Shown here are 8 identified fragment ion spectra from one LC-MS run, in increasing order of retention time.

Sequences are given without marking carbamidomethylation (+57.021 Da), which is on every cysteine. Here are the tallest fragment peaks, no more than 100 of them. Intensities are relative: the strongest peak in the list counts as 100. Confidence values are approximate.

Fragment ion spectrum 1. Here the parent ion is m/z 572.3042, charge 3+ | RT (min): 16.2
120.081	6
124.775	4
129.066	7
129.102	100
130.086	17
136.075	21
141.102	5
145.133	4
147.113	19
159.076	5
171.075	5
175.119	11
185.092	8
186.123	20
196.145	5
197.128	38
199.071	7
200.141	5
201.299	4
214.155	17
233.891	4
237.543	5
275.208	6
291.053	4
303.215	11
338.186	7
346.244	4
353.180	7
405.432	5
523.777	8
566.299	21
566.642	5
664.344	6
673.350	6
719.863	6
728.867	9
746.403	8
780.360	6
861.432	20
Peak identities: y_1 +K (147.113) | y_2 +K (275.208) | y_3 +A (346.244) | y_6^2 +AEE (338.186) | y_7 +A (746.403) | y_8 +D (861.432) | y_10^2 +GK (523.777) | y_13^2 +EGL (673.350) | y_1-H2O (129.102) | y_1-NH3 (130.086) | y_13-H2O^2 (664.344) | y_14-NH3^2 (728.867) | b_3-NH3 (353.180) | a_2 (214.155) | precursor-H2O^3 (566.299)
Candidates, best first:
1. QIQEGLGKDAAEEAKK 99%
Calculated mass: 1713.8897 Da
Precursor neutral mass: 1713.891 Da
Stretches of unproven order: Q1-Q3, E4-L6, G7-K8, A11-E13

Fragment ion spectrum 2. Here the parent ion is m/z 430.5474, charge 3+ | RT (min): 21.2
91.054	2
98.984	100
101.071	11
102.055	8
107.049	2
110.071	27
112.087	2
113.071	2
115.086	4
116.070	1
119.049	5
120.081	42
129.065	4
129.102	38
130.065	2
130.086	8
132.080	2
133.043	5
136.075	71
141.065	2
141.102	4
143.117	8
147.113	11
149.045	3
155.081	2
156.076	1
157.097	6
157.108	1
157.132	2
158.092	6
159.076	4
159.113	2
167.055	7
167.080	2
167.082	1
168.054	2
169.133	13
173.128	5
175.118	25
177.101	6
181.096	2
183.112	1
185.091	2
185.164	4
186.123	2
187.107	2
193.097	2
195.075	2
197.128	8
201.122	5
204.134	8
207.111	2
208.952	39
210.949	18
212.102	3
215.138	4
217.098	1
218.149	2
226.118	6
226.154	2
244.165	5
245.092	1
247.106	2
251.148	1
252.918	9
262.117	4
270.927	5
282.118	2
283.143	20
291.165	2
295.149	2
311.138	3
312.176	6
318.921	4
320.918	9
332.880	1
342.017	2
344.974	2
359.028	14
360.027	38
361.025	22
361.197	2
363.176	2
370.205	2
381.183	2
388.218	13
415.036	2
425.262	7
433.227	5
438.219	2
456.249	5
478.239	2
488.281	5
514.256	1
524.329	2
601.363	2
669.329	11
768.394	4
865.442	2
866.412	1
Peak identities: y_1 +K (147.113) | y_2 +G (204.134) | y_3 +S (291.165) | y_4 +P (388.218) | y_7 +GSH (669.329) | y_8 +V (768.394) | y_9 +P (865.442) | y_9^2 (433.227) | b_2 +YF (311.138) | y_1-H2O (129.102) | y_1-NH3 (130.086) | y_2-H2O (186.123) | y_2-NH3 (187.107) | y_4-H2O (370.205) | a_2 (283.143) | int GSH (282.118) | int VGSH (381.183) | int PVGSH (478.239) | Imm-H (110.071) | Imm-F (120.081) | Imm-Y (136.075)
Candidates, best first:
1. YFNPVGSHPSGK 99%
Calculated mass: 1288.6200 Da
Precursor neutral mass: 1288.620 Da
Stretches of unproven order: Y1-F2, G6-H8

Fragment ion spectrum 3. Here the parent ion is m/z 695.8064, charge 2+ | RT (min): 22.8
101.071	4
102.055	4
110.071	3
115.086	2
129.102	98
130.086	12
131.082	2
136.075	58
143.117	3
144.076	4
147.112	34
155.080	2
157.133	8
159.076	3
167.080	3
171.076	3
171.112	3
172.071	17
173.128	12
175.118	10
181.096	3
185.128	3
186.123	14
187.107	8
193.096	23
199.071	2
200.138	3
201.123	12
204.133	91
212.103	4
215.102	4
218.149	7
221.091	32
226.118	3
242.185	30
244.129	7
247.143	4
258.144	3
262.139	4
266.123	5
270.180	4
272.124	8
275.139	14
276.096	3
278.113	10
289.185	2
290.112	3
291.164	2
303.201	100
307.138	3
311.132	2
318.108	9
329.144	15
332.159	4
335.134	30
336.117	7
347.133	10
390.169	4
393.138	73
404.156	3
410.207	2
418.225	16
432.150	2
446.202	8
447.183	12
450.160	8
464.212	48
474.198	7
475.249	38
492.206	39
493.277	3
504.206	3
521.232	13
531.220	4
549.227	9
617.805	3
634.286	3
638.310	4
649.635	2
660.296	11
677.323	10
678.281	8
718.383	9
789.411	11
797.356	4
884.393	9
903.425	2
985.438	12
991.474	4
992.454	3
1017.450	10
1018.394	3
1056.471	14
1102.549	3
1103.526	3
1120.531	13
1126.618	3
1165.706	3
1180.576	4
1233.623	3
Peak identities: y_1 +K (147.112) | y_2 +A (218.149) | y_3 +A (289.185) | y_5 +GF (493.277) | y_8 +GSC (797.356) | y_9 +S (884.393) | y_10 +T (985.438) | y_11 +A (1056.471) | b_2 +NG (172.071) | b_3 +Y (335.134) | y_1-H2O (129.102) | y_1-NH3 (130.086) | y_2-H2O (200.138) | y_2-NH3 (201.123) | b_3-NH3 (318.108) | a_2 (144.076) | a_3 (307.138) | Imm-Y (136.075)
Candidates, best first:
1. NGYATSGSCGFAAK 99%
Calculated mass: 1389.5983 Da
Precursor neutral mass: 1389.598 Da
Stretches of unproven order: N1-G2, G7-C9, G10-F11

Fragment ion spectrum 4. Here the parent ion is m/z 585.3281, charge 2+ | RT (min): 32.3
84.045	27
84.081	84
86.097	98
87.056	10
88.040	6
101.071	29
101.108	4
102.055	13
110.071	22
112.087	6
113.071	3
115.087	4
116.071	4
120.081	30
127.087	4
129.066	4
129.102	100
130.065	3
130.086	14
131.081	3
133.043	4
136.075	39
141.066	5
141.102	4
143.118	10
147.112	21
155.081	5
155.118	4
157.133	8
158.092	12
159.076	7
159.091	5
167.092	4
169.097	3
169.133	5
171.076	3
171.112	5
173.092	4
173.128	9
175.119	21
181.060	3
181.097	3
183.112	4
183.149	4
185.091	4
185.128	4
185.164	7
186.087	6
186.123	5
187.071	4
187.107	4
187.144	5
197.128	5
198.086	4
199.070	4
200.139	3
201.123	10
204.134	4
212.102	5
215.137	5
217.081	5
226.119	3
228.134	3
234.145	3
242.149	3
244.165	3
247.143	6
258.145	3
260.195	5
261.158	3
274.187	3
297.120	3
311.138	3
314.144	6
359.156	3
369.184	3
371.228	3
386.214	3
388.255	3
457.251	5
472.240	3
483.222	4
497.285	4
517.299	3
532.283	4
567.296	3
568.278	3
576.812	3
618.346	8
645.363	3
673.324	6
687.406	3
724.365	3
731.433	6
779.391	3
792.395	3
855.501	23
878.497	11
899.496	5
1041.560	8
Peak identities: y_1 +K (147.112) | y_2 +L (260.195) | y_3 +Q (388.255) | y_4 +E (517.299) | y_5 +T (618.346) | y_6 +L (731.433) | y_7 +F (878.497) | y_8 +Y (1041.560) | y_1-H2O (129.102) | y_1-NH3 (130.086) | y_3-NH3 (371.228) | a_1 (101.108) | precursor-NH3^2 (576.812) | int TEQ (359.156) | int LTEQ (472.240) | Imm-E-H2O (84.045) | Imm-K-NH3 (84.081) | Imm-L/I (86.097) | Imm-Q (101.071) | Imm-E (102.055) | Imm-F (120.081) | Imm-Y (136.075)
Candidates, best first:
1. KYFLTEQLK 90%
Calculated mass: 1168.6492 Da
Precursor neutral mass: 1168.642 Da
Stretches of unproven order: none

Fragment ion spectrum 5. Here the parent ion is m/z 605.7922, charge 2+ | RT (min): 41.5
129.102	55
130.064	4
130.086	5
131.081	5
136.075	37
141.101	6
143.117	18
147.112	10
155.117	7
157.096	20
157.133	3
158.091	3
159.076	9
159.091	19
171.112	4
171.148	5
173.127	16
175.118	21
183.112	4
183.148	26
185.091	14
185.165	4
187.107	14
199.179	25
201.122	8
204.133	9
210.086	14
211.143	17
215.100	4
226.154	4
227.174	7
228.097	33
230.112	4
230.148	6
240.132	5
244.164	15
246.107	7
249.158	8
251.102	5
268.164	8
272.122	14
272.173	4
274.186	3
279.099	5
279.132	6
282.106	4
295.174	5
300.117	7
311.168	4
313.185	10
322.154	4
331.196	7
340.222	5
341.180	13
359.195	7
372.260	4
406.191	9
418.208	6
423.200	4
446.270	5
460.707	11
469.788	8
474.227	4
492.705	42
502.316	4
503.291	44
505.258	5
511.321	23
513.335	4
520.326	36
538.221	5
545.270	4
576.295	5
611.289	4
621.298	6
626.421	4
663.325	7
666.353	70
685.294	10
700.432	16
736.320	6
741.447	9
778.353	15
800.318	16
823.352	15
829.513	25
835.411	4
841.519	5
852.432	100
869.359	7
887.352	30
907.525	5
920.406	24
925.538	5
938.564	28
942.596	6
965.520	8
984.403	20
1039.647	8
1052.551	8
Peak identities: y_1 +R (175.118) | y_3 +M(ox)T (423.200) | y_4 +D (538.221) | y_5 +F (685.294) | y_6 +D (800.318) | y_7 +S (887.352) | y_8 +P (984.403) | y_8^2 (492.705) | b_2 +LL (227.174) | y_1-NH3 (158.091) | y_4-CH4SO (474.227) | y_5-CH4SO (621.298) | y_6-CH4SO (736.320) | y_7-CH4SO (823.352) | y_8-CH4SO (920.406) | y_8-CH4SO^2 (460.707) | a_2 (199.179)
Candidates, best first:
1. LLPSDFDM(ox)TR 90%
Calculated mass: 1209.5700 Da
Precursor neutral mass: 1209.570 Da
Stretches of unproven order: M8-T9
Likely also present: KVLTAIDPSIDSAVSDGK, charge 3, m/z 606.00; its peaks: y_1 (147.112) | y_2 (204.133) | y_4 (406.191) | y_5 (505.258) | b_5 (513.335) | y_6 (576.295) | b_6 (626.421) | y_7 (663.325) | b_7 (741.447) | y_8 (778.353)

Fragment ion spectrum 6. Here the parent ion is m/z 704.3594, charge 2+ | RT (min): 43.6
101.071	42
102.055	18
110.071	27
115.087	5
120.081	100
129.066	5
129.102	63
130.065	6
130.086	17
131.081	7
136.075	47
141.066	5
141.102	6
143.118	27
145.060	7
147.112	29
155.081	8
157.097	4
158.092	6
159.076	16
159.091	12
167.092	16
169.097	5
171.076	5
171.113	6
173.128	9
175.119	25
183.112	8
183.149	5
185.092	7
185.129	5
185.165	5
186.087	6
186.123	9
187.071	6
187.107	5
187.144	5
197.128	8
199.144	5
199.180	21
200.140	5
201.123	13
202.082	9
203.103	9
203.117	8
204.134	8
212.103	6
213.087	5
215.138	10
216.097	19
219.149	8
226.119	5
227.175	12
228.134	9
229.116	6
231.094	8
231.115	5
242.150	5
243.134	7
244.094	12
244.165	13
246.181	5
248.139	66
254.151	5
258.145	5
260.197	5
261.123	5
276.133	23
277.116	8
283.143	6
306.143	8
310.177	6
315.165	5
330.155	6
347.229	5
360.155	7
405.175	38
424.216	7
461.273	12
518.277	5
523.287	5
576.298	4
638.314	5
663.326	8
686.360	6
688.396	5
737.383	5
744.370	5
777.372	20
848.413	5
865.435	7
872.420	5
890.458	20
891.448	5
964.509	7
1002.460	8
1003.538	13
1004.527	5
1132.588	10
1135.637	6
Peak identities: y_1 +K (147.112) | y_2 +Y (310.177) | y_3 +N (424.216) | y_4 +V (523.287) | y_5 +D (638.314) | y_6 +V (737.383) | y_7 +Q (865.435) | y_8 +V (964.509) | b_3 +GGS (202.082) | b_4 +L (315.165) | y_1-H2O (129.102) | y_1-NH3 (130.086) | y_7-NH3 (848.413) | Imm-Q (101.071) | Imm-E (102.055) | Imm-Y (136.075)
Candidates, best first:
1. GGSLEVQVDVNYK 90%
Calculated mass: 1406.7042 Da
Precursor neutral mass: 1406.704 Da
Stretches of unproven order: G1-S3

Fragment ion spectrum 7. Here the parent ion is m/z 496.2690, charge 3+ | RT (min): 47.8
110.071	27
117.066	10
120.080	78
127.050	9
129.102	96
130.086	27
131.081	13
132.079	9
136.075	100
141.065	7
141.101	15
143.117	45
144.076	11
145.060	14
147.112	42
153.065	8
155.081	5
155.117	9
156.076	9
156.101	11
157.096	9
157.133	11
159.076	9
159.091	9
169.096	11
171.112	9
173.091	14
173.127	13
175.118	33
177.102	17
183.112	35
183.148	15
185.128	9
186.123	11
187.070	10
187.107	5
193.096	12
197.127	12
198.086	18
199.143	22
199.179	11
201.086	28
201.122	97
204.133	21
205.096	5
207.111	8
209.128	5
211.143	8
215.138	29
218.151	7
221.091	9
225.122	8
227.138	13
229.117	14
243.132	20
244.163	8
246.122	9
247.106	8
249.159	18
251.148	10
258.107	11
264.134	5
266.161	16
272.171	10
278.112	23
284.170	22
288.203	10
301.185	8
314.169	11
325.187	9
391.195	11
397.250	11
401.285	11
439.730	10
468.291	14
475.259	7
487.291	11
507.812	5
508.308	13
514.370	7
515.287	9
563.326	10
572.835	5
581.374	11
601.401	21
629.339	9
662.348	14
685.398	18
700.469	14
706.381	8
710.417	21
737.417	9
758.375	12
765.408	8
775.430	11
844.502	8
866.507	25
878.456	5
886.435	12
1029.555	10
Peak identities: y_1 +K (147.112) | y_2 +H (284.170) | y_3 +L (397.250) | y_4 +A (468.291) | y_5 +L (581.374) | y_6 +E (710.417) | y_8 +GV (866.507) | y_9^2 +Y (515.287) | b_2 +GS (145.060) | y_1-H2O (129.102) | y_1-NH3 (130.086) | y_2-H2O (266.161) | y_13-H2O^2 (706.381) | b_2-H2O (127.050) | b_3-H2O (198.086) | a_2 (117.066) | int AEL (314.169) | Imm-H (110.071) | Imm-Y (136.075)
Candidates, best first:
1. GSAELYGVELALHK 99%
Calculated mass: 1485.7827 Da
Precursor neutral mass: 1485.785 Da
Stretches of unproven order: G1-S2, A3-L5, G7-V8

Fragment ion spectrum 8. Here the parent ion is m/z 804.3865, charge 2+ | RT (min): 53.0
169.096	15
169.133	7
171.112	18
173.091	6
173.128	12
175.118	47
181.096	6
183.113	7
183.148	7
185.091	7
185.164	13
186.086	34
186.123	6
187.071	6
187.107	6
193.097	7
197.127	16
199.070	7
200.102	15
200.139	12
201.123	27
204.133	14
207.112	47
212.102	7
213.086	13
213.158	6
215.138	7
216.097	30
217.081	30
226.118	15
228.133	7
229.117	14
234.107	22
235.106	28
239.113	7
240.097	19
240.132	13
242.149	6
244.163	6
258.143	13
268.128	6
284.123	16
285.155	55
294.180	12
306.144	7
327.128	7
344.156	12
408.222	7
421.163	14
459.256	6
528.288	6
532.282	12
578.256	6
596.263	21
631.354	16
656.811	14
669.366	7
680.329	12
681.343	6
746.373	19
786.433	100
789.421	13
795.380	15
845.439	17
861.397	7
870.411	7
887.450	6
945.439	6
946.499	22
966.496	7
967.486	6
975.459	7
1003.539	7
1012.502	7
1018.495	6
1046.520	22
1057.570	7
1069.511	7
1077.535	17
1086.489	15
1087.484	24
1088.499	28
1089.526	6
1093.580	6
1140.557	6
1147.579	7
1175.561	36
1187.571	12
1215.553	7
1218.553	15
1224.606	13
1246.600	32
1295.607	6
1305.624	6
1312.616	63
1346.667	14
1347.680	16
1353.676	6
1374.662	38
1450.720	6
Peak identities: y_2 +QS (234.107) | b_2 +SF (235.106) | b_3 +A (306.144) | b_7 (789.421) | b_9 +QE (1046.520) | b_10 +E (1175.561) | b_11 +A (1246.600) | b_12 +Q (1374.662) | y_2-H2O (216.097) | y_2-NH3 (217.081) | y_3-H2O (344.156) | a_2 (207.112) | a_12 (1346.667) | precursor-H2O^2 (795.380) | a_12 isotope (1347.680)
Candidates, best first:
1. SFADVLRQEEAQQS 99%
Calculated mass: 1606.7587 Da
Precursor neutral mass: 1606.758 Da
Stretches of unproven order: S1-F2, D4-R7, Q8-E9, Q13-S14

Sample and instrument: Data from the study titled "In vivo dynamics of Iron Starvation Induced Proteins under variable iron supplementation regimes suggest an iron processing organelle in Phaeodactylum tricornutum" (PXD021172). The sample is from Phaeodactylum tricornutum. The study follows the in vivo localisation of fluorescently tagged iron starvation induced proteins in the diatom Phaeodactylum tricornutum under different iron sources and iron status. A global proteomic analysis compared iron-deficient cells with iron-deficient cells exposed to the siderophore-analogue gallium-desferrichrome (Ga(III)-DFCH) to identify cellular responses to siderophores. Sample conditions: material: cells. Peptides were produced with trypsin as the protease. Instrument: Q Exactive Plus.